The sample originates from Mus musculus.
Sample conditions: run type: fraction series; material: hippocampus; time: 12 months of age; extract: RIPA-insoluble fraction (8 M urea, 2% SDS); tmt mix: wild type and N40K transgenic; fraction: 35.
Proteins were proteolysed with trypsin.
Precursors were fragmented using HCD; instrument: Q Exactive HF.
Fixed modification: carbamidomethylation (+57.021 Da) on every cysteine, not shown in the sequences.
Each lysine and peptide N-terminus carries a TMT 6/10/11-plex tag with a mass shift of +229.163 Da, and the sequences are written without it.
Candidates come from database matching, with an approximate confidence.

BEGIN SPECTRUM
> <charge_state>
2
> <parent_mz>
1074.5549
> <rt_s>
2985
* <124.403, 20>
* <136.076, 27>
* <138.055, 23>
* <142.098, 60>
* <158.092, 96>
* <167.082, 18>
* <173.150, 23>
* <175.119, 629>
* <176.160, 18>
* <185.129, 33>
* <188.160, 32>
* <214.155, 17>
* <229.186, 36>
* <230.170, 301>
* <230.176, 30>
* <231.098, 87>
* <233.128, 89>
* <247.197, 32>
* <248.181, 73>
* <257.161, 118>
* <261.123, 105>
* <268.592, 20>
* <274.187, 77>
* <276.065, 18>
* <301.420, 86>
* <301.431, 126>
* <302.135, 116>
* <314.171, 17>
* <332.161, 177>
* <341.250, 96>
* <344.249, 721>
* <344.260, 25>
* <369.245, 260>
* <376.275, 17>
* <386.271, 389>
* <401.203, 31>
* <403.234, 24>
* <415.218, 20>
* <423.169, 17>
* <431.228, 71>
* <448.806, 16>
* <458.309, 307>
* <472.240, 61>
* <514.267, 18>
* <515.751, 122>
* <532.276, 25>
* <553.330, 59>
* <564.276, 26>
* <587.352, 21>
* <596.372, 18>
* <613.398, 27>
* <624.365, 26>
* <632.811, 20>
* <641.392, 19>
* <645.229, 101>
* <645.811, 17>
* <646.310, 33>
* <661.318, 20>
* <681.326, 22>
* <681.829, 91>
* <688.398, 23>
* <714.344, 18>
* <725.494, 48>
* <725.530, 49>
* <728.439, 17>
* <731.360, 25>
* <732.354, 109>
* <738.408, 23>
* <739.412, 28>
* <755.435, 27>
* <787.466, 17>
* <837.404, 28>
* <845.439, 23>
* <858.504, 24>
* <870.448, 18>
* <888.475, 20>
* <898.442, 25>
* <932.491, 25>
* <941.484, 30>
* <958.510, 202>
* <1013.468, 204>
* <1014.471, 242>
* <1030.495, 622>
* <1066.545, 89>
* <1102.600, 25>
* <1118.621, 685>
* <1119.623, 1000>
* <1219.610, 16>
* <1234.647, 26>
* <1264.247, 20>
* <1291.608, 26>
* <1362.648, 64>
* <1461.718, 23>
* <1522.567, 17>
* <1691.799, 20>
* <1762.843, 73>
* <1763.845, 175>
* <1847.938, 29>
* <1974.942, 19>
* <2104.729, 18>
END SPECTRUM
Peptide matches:
* RPSANCDPYAVTEAIVR 0.99
Modifications: only the fixed ones
Molecular formula: C89[13C]4H151N26[15N]O29S
Theoretical neutral mass: 2147.0996 Da
Cleavages seen: 12 of 16
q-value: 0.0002
Precursor neutral mass: 2147.095 Da
Order not shown by the fragments: P2-A4, C6-D7, A14-I15
Assignments: y1 at 175.119; y2 at 274.187; y4 at 458.309; y5 at 587.352; y6 at 688.398; y7 at 787.466; y8 at 858.504; y10 at 1118.621; y16 at 1762.843; b1 at 386.271; b4 at 641.392; b5 at 755.435; b7 at 1030.495; b8^2 at 564.276; b9^2 at 645.811; b10^2 at 681.326; y1-NH3 at 158.092; y2-NH3 at 257.161; b3-NH3 at 553.330; b4-NH3 at 624.365; b5-NH3 at 738.408; b6-NH3 at 898.442; b7-NH3 at 1013.468; a4 at 613.398; internal TEA at 302.135; internal EAI at 314.171; internal PYA at 332.161; internal AVTE at 401.203; internal TEAI at 415.218; internal PYAV at 431.228; internal PYAVT at 532.276; internal PSANCD at 645.229; internal PYAVTE at 661.318; Y immonium at 136.076; tag ion at 230.170; b7-NH3+i at 1014.471